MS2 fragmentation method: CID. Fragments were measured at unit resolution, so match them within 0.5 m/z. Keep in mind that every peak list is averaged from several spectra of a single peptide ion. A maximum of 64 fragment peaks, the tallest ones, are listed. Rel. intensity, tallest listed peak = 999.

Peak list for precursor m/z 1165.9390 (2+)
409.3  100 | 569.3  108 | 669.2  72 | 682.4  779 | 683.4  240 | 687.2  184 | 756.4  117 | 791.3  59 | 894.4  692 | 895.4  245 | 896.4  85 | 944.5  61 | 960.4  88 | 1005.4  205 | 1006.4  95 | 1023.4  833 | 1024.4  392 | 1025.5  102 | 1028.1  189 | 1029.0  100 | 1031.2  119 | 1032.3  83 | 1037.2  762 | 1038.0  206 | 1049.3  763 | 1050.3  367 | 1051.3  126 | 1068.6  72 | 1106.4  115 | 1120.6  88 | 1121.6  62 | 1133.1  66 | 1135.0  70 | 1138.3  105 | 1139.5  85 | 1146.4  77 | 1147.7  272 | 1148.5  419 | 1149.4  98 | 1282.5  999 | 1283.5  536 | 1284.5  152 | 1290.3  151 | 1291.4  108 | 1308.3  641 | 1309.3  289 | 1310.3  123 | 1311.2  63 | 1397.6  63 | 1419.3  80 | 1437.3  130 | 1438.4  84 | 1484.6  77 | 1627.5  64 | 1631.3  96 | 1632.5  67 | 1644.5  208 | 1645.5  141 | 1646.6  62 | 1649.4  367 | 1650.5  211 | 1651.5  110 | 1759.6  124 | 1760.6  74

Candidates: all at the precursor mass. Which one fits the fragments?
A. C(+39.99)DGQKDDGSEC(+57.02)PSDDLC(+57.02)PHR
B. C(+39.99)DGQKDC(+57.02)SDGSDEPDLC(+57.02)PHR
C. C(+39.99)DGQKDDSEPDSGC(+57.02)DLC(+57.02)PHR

Candidate B, C(+39.99)DGQKDC(+57.02)SDGSDEPDLC(+57.02)PHR. Compare the matched b and y ions: 10 for A, 19 for B and 9 for C.

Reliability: secure
Assignments:
* 409.3 = y3
* 569.3 = y4
* 682.4 = y5
* 894.4 = y7
* 1023.4 = y8
* 1282.5 = y11
* 1397.6 = y12
* 1484.6 = y13
* 1644.5 = y14
* 1759.6 = y15
* 944.5 = y16^2+
* 1037.2 = y18^2+
* 687.2 = b6
* 1049.3 = b9
* 1106.4 = b10
* 1308.3 = b12
* 1437.3 = b13
* 1649.4 = b15
* 1005.4 = y8-H2O
* 1627.5 = y14-NH3
* 1028.1 = y18-H2O^2+
* 669.2 = b6-H2O
* 1031.2 = b9-H2O
* 1290.3 = b12-H2O
* 1419.3 = b13-H2O
* 683.4 = y5 13C
* 895.4 = y7 13C
* 1024.4 = y8 13C
* 1050.3 = b9 13C
* 1283.5 = y11 13C
* 1291.4 = b12-H2O 13C
* 1309.3 = b12 13C
* 1438.4 = b13 13C
* 1645.5 = y14 13C
* 1650.5 = b15 13C
* 1760.6 = y15 13C